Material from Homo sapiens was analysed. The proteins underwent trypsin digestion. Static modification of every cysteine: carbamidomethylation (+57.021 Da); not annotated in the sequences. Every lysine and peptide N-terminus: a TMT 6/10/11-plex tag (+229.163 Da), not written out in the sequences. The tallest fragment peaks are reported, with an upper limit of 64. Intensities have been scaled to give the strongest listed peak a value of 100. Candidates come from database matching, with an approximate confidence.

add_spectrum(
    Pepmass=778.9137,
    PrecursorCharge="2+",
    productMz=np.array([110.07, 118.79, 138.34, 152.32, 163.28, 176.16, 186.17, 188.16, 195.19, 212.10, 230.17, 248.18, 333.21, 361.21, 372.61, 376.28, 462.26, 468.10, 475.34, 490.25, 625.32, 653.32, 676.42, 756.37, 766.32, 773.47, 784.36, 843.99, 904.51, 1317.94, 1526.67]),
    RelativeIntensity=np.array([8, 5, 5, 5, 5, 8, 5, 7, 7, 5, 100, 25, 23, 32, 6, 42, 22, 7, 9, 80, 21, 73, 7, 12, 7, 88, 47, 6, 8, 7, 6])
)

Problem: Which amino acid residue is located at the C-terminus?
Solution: K, lysine.

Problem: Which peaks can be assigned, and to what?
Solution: {"376.28": "y1", "475.34": "y2", "676.42": "y5", "773.47": "y6", "904.51": "y7", "361.21": "b1", "490.25": "b2", "653.32": "b3", "784.36": "b4", "333.21": "a1", "462.26": "a2", "625.32": "a3", "756.37": "a4", "212.10": "internal PGG", "230.17": "tag ion"}

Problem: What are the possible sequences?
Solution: MEYMPGGSVK - 99%